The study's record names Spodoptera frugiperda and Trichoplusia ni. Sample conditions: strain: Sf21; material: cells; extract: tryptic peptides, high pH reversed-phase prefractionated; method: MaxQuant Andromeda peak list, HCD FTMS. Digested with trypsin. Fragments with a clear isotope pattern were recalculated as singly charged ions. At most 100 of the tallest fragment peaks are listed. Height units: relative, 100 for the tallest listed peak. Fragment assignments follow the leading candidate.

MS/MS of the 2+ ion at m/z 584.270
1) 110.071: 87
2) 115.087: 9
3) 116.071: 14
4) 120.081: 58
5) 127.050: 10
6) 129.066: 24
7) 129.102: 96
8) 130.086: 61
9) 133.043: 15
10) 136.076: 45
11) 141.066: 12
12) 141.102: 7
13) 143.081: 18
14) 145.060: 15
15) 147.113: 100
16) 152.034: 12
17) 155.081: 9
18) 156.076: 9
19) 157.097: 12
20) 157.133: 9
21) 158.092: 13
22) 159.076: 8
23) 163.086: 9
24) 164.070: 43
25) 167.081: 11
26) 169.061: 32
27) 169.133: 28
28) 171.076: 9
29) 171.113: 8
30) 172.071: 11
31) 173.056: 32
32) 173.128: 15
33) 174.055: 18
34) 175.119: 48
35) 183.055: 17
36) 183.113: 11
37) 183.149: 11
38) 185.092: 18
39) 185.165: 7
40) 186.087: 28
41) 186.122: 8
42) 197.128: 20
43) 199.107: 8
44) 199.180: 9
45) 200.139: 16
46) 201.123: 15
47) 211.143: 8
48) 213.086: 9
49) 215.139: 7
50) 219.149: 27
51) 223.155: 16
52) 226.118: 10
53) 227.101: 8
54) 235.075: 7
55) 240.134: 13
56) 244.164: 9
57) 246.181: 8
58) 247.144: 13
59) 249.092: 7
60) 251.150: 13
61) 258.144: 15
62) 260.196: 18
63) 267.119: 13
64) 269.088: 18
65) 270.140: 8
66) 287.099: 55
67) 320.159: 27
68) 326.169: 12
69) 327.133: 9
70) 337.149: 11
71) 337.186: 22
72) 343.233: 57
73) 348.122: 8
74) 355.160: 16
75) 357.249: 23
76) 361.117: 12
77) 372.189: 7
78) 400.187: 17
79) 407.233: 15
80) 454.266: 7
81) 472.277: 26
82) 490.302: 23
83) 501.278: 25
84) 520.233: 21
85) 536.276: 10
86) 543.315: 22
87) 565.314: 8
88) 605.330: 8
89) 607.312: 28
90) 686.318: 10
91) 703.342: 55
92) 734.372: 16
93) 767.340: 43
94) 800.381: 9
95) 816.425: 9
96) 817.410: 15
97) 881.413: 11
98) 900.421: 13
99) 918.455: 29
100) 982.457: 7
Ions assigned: 147.113 = y1 +K | 246.181 = y2 +V | 343.233 = y3 +P | 490.302 = y4 +F | 605.330 = y5 +D | 734.372 = y6 +E | 881.413 = y7 +M(+15.99) | 982.457 = y8 +T | 186.087 = b2 +GQ | 129.102 = y1-H2O | 130.086 = y1-NH3 | 817.410 = y7-CH4SO | 918.455 = y8-CH4SO | 169.061 = b2-NH3 | 158.092 = a2 | 120.081 = immonium F
Peptide call: GQTM(+15.99)EDFPVK, probability 0.99
Modified residues: oxidation on M4
Elemental formula: C50H78N12O18S
Neutral mass: 1166.525 Da
Residues the ladder does not order: G1-Q2